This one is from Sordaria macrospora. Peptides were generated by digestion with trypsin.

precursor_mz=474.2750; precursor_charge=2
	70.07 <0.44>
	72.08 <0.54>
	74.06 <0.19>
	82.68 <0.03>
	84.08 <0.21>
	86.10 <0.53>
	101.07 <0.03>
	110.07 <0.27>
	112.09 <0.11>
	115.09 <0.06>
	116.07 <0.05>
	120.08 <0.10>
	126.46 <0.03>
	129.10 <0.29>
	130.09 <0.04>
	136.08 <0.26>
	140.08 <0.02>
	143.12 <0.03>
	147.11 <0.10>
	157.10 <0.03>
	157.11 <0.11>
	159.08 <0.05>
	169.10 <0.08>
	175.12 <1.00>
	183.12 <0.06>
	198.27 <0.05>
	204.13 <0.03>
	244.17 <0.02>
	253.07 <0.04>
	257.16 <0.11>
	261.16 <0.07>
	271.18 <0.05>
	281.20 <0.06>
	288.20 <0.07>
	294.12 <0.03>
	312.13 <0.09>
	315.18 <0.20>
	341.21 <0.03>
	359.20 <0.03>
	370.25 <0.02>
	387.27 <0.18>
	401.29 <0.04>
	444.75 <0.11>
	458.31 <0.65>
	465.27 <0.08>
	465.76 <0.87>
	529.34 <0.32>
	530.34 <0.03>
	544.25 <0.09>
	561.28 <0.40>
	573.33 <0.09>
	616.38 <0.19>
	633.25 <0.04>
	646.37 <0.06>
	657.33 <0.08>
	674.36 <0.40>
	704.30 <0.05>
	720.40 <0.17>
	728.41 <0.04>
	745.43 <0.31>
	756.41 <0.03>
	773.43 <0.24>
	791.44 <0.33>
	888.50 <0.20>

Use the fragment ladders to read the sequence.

Neutral precursor mass: 946.535 Da, from m/z 474.2750 at charge 2+.

From a start of water plus a proton (19.018), the y ions read from the C-terminal end:
y1 175.12: +156.10 = R
y3 387.27: +212.15 = a gap that fits L/I + V (order open)
y 573.33: +186.06 = a gap that fits W, or A + D, or E + G (order open)
y 720.40: +147.07 = F
y 791.44: +71.04 = A
Intact peptide (MH+) less the final y ion: 156.10 = R

b ions read from the N-terminal end; the starting point is a proton (1.007):
b 561.28: +560.27 = a stretch of undetermined residues
b 674.36: +113.08 = L/I
b 773.43: +99.07 = V
Difference between MH+ less water and the last b ion: 156.10 = R

What the steps support is RAF[186.06]LVR; they leave the rest open. I and L are not distinguished.

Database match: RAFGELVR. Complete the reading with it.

186.06 = GE (calculated 186.064)
The whole peptide comes to 946.535 Da, against 946.535 measured.

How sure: 0.99
Assignments: 72.08: imm V, 86.10: imm L/I, 112.09: imm R-NH3, 120.08: imm F, 157.11: y1-H2O, 175.12: y1, 257.16: y2-NH3, 387.27: y3, 465.27: prec-H2O^2+, 465.76: prec-NH3^2+, 544.25: b5-NH3, 561.28: b5, 573.33: y5, 646.37: a6, 657.33: b6-NH3, 674.36: b6, 720.40: y6, 745.43: a7, 756.41: b7-NH3, 773.43: b7, 791.44: y7